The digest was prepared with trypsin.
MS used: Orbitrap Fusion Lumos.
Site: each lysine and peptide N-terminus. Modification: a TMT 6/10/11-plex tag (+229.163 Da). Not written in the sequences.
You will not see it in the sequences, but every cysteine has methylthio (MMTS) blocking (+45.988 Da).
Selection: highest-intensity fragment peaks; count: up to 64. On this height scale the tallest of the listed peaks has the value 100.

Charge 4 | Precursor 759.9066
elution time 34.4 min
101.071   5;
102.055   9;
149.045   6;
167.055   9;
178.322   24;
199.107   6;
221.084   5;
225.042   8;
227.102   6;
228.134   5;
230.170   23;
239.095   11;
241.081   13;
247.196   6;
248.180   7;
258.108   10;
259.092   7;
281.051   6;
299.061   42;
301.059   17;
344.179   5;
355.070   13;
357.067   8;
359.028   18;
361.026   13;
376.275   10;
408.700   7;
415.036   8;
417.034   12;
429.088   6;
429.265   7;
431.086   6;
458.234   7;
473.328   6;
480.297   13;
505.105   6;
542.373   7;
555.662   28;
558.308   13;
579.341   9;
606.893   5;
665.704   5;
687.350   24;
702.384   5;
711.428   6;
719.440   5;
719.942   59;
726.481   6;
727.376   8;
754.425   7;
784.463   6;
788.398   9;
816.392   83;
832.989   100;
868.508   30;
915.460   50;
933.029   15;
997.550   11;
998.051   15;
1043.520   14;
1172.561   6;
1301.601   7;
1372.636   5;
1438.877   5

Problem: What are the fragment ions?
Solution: y1 (376.275) | y2 (473.328) | y4 (726.481) | y5²⁺ (542.373) | y6²⁺ (606.893) | y8 (1438.877) | y8²⁺ (719.942) | y8³⁺ (480.297) | y9²⁺ (784.463) | y10²⁺ (832.989) | y10³⁺ (555.662) | y11²⁺ (868.508) | y11³⁺ (579.341) | y12²⁺ (933.029) | y13²⁺ (997.550) | b2 (429.265) | b3 (558.308) | b4 (687.350) | b5 (816.392) | b6 (915.460) | b7 (1043.520) | b8 (1172.561) | b9 (1301.601) | b10 (1372.636) | y8-NH3²⁺ (711.428) | a5 (788.398) | int(PE-CO) (199.107) | int(PE) (227.102) | int(VQ) (228.134) | int(EE-H2O) (241.081) | int(QE) (258.108) | int(EE) (259.092) | immonium Q (101.071) | immonium E (102.055) | tag ion (230.170) | y13²⁺ iso1 (998.051)

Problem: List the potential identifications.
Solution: AQEEEVQEEAPEPEEKPRPK
Reliability: 0.99
Close rivals: none found

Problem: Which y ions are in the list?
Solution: y1, y2, y4, y5, y6, y8, y9, y10, y11, y12 and y13.